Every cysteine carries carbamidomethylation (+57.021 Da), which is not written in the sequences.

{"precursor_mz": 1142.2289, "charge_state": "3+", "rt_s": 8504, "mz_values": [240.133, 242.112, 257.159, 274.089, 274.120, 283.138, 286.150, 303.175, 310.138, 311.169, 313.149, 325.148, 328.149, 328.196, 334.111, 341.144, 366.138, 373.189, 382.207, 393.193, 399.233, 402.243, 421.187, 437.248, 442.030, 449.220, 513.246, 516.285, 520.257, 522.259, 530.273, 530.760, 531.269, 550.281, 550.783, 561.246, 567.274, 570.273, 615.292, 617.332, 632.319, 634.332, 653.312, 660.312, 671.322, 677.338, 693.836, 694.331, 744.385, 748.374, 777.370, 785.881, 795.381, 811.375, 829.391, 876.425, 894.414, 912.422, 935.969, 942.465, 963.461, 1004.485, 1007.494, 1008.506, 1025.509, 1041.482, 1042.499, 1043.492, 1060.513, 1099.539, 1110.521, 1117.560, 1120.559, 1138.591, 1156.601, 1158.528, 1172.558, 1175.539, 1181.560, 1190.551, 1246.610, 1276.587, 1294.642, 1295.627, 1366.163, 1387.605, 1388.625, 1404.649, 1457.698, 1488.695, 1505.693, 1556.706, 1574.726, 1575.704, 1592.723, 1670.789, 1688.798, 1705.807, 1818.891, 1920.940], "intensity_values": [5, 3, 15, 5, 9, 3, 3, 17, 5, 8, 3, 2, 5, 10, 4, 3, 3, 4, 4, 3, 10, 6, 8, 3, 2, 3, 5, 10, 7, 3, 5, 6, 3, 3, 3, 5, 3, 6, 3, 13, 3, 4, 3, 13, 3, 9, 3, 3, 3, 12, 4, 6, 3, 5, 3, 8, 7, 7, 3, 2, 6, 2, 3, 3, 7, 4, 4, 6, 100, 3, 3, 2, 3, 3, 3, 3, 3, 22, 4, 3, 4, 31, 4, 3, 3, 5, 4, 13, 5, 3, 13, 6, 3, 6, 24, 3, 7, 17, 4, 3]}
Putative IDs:
  VR(+0.98)AAMFPETLETGTTILSTQTDPSQMTNVQR | high, 90%
Bond coverage: 23 of 30
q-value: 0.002
Taxon: Sparus aurata
Stretches of unproven order: V1-R2, P7-T9, T12-T15, Q30-R31
Fragment matches: b2-NH3 240.133, b2 257.159, internal-AAM 274.120, y2-NH3 286.150, y2 303.175, internal-PET-H2O 310.138, b3-NH3 311.169, internal-PSQ 313.149, internal-PET 328.149, b3 328.196, b4-NH3 382.207, b4 399.233, y3 402.243, internal-AAMF 421.187, b5-NH3 513.246, y4 516.285, b5 530.273, y9 2+ 530.760, b10-H2O 2+ 550.281, b10-H2O 2+ M+1 550.783, internal-PETLE 570.273, b11-NH3 2+ 615.292, y5 617.332, b6-NH3 660.312, internal-PETLET 671.322, b6 677.338, b13-H2O 2+ 693.836, b13-NH3 2+ 694.331, y6 748.374, b15-NH3 2+ 795.381, y7 876.425, y8 963.461, b9 1004.485, y9-H2O 1042.499, y9-NH3 1043.492, y9 1060.513, b10 1117.560, y10 1175.539, b11 1246.610, y11 1276.587, y12 1404.649, b14-NH3 1488.695, y13 1505.693, y14-H2O 1574.726, y14-NH3 1575.704, y14 1592.723, y15 1705.807, y16 1818.891

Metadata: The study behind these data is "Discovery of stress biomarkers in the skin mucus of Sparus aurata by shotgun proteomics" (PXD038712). The analysed material came from Sparus aurata. Conditions of this sample: material: skin mucus; treatment: hypoxia. The proteins were cleaved with trypsin. For these measurements the instrument was Q Exactive.